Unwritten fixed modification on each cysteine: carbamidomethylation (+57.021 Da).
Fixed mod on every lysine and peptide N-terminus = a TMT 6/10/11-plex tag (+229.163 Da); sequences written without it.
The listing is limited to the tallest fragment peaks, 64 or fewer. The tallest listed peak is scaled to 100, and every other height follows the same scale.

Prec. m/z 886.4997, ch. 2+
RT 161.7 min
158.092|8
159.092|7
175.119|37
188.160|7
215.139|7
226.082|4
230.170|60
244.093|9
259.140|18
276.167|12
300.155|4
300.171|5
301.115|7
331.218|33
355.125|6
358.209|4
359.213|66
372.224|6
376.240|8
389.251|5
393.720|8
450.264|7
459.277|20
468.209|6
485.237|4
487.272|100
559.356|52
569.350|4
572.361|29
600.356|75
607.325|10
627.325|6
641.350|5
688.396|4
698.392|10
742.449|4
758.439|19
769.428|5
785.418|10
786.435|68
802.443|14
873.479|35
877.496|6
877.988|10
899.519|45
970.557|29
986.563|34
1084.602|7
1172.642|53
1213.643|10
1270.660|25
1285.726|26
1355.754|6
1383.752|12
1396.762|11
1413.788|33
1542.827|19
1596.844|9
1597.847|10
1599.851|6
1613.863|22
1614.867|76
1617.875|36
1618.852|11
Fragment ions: {"175.119": "y(1) +R", "276.167": "y(2) +T", "389.251": "y(3) +I", "559.356": "y(5) +GL", "688.396": "y(6) +E", "802.443": "y(7) +N", "873.479": "y(8) +A", "986.563": "y(9) +L", "1172.642": "y(10) +W", "1285.726": "y(11) +L", "1413.788": "y(12) +Q", "359.213": "b(1) +E", "487.272": "b(2) +Q", "600.356": "b(3) +L", "786.435": "b(4) +W", "899.519": "b(5) +L", "970.557": "b(6) +A", "1084.602": "b(7) +N", "1213.643": "b(8) +E", "1270.660": "b(9) +G", "1383.752": "b(10) +L", "158.092": "y(1)-NH3", "259.140": "y(2)-NH3", "372.224": "y(3)-NH3", "785.418": "y(7)-NH3", "1396.762": "y(12)-NH3", "698.392": "y(12)-H2O^2", "331.218": "a(1)", "459.277": "a(2)", "572.361": "a(3)", "758.439": "a(4)", "1355.754": "a(10)", "877.496": "prec-H2O^2", "877.988": "prec-NH3^2", "215.139": "int(IT)", "226.082": "int(NE-H2O)", "244.093": "int(NE)", "300.155": "int(EGL)", "300.171": "int(LW)", "301.115": "int(NEG)", "159.092": "imm(W)", "230.170": "tag ion"}
Candidate peptides:
1. EQLWLANEGLITR [very strong, 99%]
Mods: only the fixed ones; Calculated mass: 1770.9831 Da; Error: +1.0 ppm; Explained intensity: 79%; Backbone bonds with an ion: 12 of 12; Taxon: Homo sapiens; Order not shown by the fragments: none

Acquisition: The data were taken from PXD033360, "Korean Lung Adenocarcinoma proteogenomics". Taxon: Homo sapiens. Conditions of this sample: material: lung tissue; clinical group: never-smoker lung adenocarcinoma without EGFR or ALK alteration; extract: tryptic peptides, high-pH reversed-phase fraction, global proteome; fraction: 20. Digestion of the proteins employed trypsin. Spectra were acquired by HCD fragmentation; the instrument was Q Exactive.